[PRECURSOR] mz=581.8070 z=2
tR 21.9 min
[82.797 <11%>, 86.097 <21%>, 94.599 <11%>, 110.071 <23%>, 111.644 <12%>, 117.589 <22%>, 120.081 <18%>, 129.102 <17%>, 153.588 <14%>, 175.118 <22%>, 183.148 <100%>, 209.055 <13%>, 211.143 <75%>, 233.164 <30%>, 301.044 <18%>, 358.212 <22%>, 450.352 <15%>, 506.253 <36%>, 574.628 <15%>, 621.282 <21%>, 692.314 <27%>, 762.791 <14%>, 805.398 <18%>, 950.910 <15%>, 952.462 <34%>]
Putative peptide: PLFIADGHHR
Est. probability: 0.99
Calculated monoisotopic mass: 1161.6043 Da; Mass error: -4.2 ppm; Bonds covered: 6 of 9; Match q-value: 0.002; Protein match: DUF1015 domain-containing protein (NITMOv2_3738, A0A0K2GH05); Position in protein: 214-223; Protein's organism: Nitrospira moscoviensis; Residues whose order the peaks leave open: P1-L2, G7-H9
Ion assignments:
- 183.148: a2
- 211.143: b2
- 506.253: y4
- 952.462: y8
- 692.314: y6
- 110.071: imm H
- 175.118: y1
- 358.212: b3
- 621.282: y5
- 86.097: imm L/I
- 805.398: y7
- 120.081: imm F

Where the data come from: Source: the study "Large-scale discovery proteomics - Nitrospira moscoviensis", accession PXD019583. Species sampled: Nitrospira moscoviensis. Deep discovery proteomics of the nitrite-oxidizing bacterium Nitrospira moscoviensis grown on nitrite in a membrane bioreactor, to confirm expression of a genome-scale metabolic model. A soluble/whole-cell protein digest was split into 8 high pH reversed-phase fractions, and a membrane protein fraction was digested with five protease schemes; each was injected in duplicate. The sample: run type: fraction series; strain: M-1; genome: NZ_CP011801.1; material: cells; medium: NOB mineral salts medium with nitrite; setting: membrane bioreactor, steady state; extract: soluble protein fraction, high pH reversed-phase fractionated; fraction: high pH fraction 6. The sample was digested using trypsin. The instrument used was Q Exactive.